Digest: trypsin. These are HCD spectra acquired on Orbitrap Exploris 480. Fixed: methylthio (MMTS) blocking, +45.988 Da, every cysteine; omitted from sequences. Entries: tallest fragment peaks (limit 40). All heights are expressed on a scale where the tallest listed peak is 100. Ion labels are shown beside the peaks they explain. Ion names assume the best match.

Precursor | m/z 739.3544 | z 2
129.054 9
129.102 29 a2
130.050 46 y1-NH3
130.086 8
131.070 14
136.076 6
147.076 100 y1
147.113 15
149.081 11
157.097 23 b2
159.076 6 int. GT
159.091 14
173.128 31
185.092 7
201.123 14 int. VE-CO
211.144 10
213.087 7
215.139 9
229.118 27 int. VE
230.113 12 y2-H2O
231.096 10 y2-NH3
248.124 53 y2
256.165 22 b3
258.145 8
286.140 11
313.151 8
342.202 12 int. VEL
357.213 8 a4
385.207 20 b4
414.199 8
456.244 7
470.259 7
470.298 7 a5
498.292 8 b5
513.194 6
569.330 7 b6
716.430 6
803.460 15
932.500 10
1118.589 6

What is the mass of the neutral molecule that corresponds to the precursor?
It comes to 1476.694 Da, via (m/z − 1.00728) × 2.

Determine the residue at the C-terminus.
That is glutamine (Q).

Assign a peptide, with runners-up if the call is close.
GVVELAGTDGETTTQ
Est. probability: 99%

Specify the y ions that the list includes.
y1 and y2.

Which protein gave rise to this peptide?
Fructose-bisphosphate aldolase (AXG93_4324s1250, A0A176VZW8), residues 107 to 121.

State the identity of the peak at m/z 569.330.
m/z 569.330 is labelled b6, which refers to the first 6 residues (GVVELA), charge 1+.